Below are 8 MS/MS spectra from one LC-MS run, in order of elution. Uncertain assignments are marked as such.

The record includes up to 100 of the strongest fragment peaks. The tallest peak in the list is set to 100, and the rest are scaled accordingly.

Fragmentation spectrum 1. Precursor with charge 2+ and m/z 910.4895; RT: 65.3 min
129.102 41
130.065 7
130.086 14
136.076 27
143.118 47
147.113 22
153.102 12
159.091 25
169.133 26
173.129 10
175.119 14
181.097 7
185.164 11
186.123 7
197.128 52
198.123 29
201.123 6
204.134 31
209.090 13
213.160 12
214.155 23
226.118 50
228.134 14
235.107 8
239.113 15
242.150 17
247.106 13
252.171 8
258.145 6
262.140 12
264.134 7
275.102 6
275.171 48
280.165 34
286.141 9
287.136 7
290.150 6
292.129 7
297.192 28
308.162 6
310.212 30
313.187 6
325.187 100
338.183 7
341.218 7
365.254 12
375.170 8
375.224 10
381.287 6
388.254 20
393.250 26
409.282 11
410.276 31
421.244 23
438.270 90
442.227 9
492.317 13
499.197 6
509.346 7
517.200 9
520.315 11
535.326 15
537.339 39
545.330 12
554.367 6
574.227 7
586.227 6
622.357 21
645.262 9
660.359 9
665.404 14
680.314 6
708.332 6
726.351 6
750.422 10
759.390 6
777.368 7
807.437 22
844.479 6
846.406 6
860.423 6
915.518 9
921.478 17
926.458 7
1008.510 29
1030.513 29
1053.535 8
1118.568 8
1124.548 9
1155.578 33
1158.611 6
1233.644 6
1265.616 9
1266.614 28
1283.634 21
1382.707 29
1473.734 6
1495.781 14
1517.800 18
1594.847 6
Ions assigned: b3 325.187, b4 438.270, int. PV 197.128, b2 226.118, y3 275.171, y1-H2O 129.102, b5 537.339, y12 1155.578, y2 204.134, a4 410.276, int. PVI 310.212, y14 1382.707, a2 198.123, y11 1008.510, y13-NH3 1266.614, a3 297.192, int. PV-CO 169.133, y9 807.437, y1 147.113, y13 1283.634, y6 622.357, y4 388.254, int. IAG 242.150, y10 921.478, y5 535.326, int. VQ 228.134, y15 1495.781, b6 665.404, y1-NH3 130.086, int. VI 213.160, int. VI-CO 185.164, int. PVIV 409.282, y13-H2O 1265.616, b10-NH3 1053.535, int. FS 235.107, int. IVQ 341.218, y2-H2O 186.123, a5 509.346, y16 1594.847, y3-NH3 258.145
Putative IDs:
- (cam)-APVIVQFSNGGASFIAGK 65%

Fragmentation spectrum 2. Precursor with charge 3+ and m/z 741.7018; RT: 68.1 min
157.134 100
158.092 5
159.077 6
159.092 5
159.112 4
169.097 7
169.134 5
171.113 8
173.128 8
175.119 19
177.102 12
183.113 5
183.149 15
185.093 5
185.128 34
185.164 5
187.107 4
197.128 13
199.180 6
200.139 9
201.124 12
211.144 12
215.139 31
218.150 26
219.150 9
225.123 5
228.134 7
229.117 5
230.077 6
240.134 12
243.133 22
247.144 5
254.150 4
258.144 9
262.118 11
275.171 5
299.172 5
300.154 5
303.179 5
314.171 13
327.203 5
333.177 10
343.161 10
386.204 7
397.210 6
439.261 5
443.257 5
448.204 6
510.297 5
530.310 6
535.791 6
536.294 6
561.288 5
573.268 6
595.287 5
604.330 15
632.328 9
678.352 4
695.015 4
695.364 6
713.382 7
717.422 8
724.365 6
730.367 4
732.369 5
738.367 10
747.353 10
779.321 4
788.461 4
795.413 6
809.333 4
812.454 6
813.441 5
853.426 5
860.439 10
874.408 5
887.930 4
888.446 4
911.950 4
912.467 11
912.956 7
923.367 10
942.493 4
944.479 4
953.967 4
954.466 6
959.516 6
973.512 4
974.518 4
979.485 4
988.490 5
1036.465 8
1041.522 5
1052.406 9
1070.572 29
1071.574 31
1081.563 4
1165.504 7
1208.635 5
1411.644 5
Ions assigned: y1 175.119, b2-H2O 240.134, y10-NH3 2+ 747.353, b2 258.144, y6 1052.406, y7 1165.504, b6 713.382, b8 959.516, b7-NH3 795.413, y4 530.310, b6-H2O 695.364, b7 812.454, y2 303.179, y9 1411.644, y1-NH3 158.092, b8-NH3 942.493
Putative IDs:
- EKLDNLVFVINC(gsh)NLQR 30%

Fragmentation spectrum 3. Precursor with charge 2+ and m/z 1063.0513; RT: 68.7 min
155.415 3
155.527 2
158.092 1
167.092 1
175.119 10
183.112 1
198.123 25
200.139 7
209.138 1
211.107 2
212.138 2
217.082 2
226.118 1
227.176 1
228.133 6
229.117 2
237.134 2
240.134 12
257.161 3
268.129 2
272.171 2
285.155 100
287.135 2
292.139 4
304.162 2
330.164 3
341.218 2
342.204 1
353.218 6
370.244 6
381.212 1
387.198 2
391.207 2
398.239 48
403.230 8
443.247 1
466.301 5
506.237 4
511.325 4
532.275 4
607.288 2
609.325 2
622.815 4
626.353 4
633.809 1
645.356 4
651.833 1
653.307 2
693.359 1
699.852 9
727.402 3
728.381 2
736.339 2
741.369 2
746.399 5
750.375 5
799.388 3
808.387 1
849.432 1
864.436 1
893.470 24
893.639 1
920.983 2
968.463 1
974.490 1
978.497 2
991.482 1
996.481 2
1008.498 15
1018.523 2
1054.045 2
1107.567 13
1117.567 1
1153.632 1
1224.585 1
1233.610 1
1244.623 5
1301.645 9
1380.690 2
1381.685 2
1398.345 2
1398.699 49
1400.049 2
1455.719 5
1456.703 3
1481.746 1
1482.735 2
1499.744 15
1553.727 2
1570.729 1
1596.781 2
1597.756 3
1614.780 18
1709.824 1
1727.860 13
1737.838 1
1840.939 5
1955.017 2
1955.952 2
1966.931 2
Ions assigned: b2 285.155, y12 1398.699, b3 398.239, y7 893.470, y14 1614.780, y8 1008.498, y13 1499.744, y15 1727.860, y9 1107.567, y1 175.119, y12 2+ 699.852, y11 1301.645, y3 403.230, int. NI-CO 200.139, a3 370.244, int. NI 228.133, y6 746.399, y10 1244.623, y13 2+ 750.375, y16 1840.939, y5 645.356, int. PGH 292.139, b5 626.353, y4 532.275, y10 2+ 622.815, b4 511.325, int. PGHVD 506.237, a2 257.161, y14-NH3 1597.756, int. IDT 330.164, b6 727.402, y14-H2O 1596.781, y2 304.162, y12-NH3 1381.685, precursor-H2O 2+ 1054.045, int. DT 217.082, y13-NH3 1482.735, b9 1018.523, b2-NH3 268.129, int. PGHVDF 653.307, int. HV 237.134, y12-H2O 1380.690, int. PGHV 391.207, y16 2+ 920.983, b5-NH3 609.325, y13-H2O 2+ 741.369, int. NII 341.218, y2-NH3 287.135, int. ID 229.117, y15 2+ 864.436, int. HV-CO 209.138, b3-NH3 381.212, int. IID 342.204, int. IIDT 443.247, int. II 227.176, y1-NH3 158.092, y13-H2O 1481.746, y8-NH3 991.482
Putative IDs:
- (cam)-INIIDTPGHVDFTIEVER 65%

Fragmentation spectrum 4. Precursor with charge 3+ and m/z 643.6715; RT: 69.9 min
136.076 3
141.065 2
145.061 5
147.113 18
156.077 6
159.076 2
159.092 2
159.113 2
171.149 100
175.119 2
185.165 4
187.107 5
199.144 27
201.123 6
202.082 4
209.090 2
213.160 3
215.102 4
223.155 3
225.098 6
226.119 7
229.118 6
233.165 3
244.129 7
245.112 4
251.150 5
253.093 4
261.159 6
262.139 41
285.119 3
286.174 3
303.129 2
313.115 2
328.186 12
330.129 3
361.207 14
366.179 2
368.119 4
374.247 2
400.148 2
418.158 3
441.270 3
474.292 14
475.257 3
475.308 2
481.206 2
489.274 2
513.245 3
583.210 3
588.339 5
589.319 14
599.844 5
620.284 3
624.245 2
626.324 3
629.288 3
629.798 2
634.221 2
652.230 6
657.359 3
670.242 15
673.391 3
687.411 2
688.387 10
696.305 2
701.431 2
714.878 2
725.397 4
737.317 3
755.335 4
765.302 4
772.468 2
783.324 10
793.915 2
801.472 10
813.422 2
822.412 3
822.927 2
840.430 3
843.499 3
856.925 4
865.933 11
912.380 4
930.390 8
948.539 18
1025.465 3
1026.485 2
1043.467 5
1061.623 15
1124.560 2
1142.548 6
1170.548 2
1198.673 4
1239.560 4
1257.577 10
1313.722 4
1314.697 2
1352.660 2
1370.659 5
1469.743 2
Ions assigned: a2 171.149, y2 262.139, b2 199.144, y1 147.113, y8 948.539, y9 1061.623, y4 474.292, y3 361.207, y5 589.319, int. LVD 328.186, y16 2+ 865.933, y7 801.472, y6 688.387, y2-H2O 244.129, int. N(deam)H-CO 225.098, int. LF 261.159, int. DL 229.118, int. DL-CO 201.123, y10 2+ 599.844, int. VS 187.107, int. SG 145.061, int. HL 251.150, y16-H2O 2+ 856.925, int. SGG 202.082, y2-NH3 245.112, int. DN(deam)H 368.119, int. VD 215.102, int. LV-CO 185.165, int. N(deam)H 253.093, y10 1198.673, y15 2+ 822.412, int. LVDL 441.270, int. N(deam)HLF 513.245, int. LV 213.160, int. LF-CO 233.165, b3 286.174, int. FLVD 475.257, y11 2+ 657.359, int. HL-CO 223.155, int. VS-CO 159.113, int. SGGT 303.129, int. DN(deam)HL 481.206, y12 2+ 714.878, int. LFL 374.247, int. N(deam)HL 366.179, int. GT-H2O 141.065, int. GT 159.076
Putative IDs:
- VVSGGTDN(deam)HLFLVDLVDK 99%
Cleavages seen: 14 of 17
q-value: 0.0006

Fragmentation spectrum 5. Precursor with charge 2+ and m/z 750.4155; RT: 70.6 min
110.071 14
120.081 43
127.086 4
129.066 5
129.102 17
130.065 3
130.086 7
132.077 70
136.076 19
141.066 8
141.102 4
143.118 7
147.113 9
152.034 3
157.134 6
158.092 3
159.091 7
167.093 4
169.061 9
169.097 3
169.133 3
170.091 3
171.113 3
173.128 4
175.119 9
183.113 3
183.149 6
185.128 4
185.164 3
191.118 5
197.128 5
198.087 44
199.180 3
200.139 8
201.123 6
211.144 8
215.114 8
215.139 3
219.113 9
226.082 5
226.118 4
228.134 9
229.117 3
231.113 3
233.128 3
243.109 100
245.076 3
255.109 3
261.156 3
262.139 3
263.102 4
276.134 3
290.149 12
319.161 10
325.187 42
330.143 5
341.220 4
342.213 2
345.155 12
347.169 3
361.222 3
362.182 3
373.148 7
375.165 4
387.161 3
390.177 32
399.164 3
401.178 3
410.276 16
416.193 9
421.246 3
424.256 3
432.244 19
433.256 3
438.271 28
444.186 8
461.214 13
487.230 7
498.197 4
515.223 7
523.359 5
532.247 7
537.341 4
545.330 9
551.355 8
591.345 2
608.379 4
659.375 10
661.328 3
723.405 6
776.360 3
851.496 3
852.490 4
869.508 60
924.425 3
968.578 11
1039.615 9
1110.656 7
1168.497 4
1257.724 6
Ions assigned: b2 243.109, y8 869.508, imm F 120.081, int. PLN 325.187, b3 390.177, int. PLNI 438.271, y4 432.244, y1-H2O 129.102, b4 461.214, int. FAA 290.149, y9 968.578, y3 319.161, y6 659.375, int. FA 219.113, y5 545.330, int. LN 228.134, y10 1039.615, y1 147.113, int. PLNIL 551.355, a2 215.114, int. PL 211.144, b4-NH3 444.186, int. LN-CO 200.139, y11 1110.656, b5-NH3 515.223, b3-NH3 373.148, int. AV-CO 143.118, y1-NH3 130.086, b5 532.247, int. PL-CO 183.149, y12 1257.724, int. FA-CO 191.118, int. VP 197.128, b2-NH3 226.082, int. PLNILG 608.379, int. LNI 341.220, int. VP-CO 169.133, int. QF 276.134, a3 362.182, y2 262.139, y8-H2O 851.496, int. VPLN 424.256, int. QFA 347.169, int. AV 171.113
Putative IDs:
- (cam)-GQFAAVPLNILGDK 65%

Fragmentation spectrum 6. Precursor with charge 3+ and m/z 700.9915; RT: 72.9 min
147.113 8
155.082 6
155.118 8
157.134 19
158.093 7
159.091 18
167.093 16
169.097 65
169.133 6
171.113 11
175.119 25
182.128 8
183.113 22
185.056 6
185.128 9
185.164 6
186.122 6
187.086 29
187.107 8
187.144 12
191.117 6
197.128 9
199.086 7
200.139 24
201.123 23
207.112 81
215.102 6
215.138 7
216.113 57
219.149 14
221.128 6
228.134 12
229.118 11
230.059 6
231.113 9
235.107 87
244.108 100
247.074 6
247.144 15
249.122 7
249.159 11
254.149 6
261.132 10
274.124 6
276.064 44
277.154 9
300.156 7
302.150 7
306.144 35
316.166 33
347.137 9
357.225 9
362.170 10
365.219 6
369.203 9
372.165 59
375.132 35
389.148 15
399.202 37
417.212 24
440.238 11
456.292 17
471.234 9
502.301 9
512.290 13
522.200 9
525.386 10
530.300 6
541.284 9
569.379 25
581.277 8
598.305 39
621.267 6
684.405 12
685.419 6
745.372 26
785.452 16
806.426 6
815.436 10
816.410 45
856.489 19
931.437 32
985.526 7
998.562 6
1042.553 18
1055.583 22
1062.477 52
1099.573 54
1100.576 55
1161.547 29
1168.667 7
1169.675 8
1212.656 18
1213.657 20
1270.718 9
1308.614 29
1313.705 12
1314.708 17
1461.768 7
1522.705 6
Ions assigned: b2 235.107, a2 207.112, y9 1062.477, y7 816.410, y5 598.305, int. C(cam)DV 375.132, b3 306.144, y8 931.437, y10 1161.547, y11 1308.614, y6 745.372, y1 175.119, int. LC(cam)D 389.148, y3 440.238, int. DVF 362.170, int. C(cam)DVF 522.200, y2 369.203, y4 541.284, y10 2+ 581.277, y1-NH3 158.093, y13 1522.705
Putative IDs:
- YAALC(cam)DVFVMDAFGTAH(cam)R 90%
Cleavages seen: 14 of 17
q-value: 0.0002

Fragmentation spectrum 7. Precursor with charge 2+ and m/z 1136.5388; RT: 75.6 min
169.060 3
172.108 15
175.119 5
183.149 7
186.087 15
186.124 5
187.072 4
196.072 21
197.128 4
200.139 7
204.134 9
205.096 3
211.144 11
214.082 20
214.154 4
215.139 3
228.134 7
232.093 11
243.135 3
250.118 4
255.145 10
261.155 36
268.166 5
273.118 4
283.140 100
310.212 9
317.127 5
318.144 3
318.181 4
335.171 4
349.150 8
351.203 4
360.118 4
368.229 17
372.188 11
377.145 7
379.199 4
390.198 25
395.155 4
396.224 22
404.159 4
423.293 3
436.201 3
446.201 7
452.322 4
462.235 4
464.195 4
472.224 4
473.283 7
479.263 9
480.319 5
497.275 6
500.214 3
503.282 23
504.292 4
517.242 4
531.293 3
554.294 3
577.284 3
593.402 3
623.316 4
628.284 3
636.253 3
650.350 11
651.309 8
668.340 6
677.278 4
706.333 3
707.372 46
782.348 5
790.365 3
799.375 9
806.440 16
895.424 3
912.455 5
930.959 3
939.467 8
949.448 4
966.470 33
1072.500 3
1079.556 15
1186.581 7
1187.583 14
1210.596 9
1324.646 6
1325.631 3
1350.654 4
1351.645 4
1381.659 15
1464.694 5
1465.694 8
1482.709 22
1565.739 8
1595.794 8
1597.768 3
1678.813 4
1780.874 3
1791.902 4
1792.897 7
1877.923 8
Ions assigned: int. PGQ 283.140, y7 707.372, y3 261.155, y9 966.470, y4 390.198, y5 503.282, y14 1482.709, int. PGQI 396.224, b2-H2O 214.082, y8 806.440, y13 1381.659, y10 1079.556, int. GQ 186.087, y4-H2O 372.188, b2 232.093, y6 650.350, y2 204.134, y11 1210.596, y18 1877.923, y15 1595.794, y14-H2O iso1 1465.694, y18 2+ 939.467, b3-H2O 377.145, int. YPGQ 446.201, int. PGQIT 497.275, y12 1324.646, y14-H2O 1464.694, y2-H2O 186.124, int. C(cam)VG 317.127, int. EG 187.072, int. TGNM 404.159, int. C(cam)VGF 464.195, int. TGN 273.118, int. IT-H2O 197.128, b3 395.155, y9-NH3 949.448, int. GFL 318.181, int. YPG 318.144, int. PGQITG 554.294, int. IT 215.139, y18-NH3 2+ 930.959, int. GF 205.096, b7 790.365, int. LE 243.135, int. EG-H2O 169.060, y17 1780.874
Putative IDs:
- (cam)-SSYPGQITGNMIC(cam)VGFLEGGK 70%

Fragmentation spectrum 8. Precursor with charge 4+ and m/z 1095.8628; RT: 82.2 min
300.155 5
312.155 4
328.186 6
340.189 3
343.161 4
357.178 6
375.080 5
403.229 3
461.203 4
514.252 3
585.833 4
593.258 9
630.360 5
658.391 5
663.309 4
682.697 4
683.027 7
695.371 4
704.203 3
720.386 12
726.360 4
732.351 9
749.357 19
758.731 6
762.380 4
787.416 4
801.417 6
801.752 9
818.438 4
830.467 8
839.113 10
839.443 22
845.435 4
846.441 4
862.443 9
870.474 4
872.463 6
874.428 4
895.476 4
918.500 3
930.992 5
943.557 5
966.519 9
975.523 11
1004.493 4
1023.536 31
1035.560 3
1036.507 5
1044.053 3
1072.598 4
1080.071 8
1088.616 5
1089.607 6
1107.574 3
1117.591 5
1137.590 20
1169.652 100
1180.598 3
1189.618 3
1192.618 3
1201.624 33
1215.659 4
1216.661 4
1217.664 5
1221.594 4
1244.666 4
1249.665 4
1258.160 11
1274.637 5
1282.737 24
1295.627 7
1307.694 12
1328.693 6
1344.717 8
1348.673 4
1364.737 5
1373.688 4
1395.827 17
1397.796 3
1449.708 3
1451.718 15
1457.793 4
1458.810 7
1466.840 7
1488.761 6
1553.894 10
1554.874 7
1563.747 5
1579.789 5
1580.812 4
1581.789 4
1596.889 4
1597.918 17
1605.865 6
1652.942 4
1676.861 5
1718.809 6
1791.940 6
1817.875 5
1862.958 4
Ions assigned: y10 1169.652, b22 2+ 1201.624, b19 2+ 1023.536, y11 1282.737, b23 3+ iso1 839.443, b21 2+ 1137.590, y12 1395.827, b13 1451.718, b24 2+ 1307.694, b20 3+ 720.386, b23 2+ 1258.160, y14 1553.894, b23 3+ 839.113, b22 3+ iso1 801.752, b18 2+ 966.519, y7 830.467, b20 2+ 1080.071, b11 1295.627, b19 3+ iso1 683.027, y13 1466.840, b21 3+ 758.731, int. IDQ 357.178, b22 3+ 801.417, y5 630.360, b17 2+ 930.992, y8 943.557, b14 1579.789, b15 1676.861, b6 658.391, b30-H2O 2+ 1596.889, int. NID 343.161, b8 870.474, y9 1072.598, y15 1652.942, b19 3+ 682.697, b13 2+ 726.360, b23-NH3 2+ 1249.665, b16 2+ 895.476, y3 403.229, y38 3+ 1397.796, int. LPE 340.189, b22-H2O 2+ 1192.618, b10 1180.598
Putative IDs:
- TSVLTRPDFYDGVKPIAANIDQIVIVSAILPELSLNIIDR picked at isotope +1 99%
Cleavages seen: 28 of 39
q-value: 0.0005

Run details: Origin (species): Escherichia coli. Protease used: trypsin. Instrument = Q Exactive; fragmentation = HCD.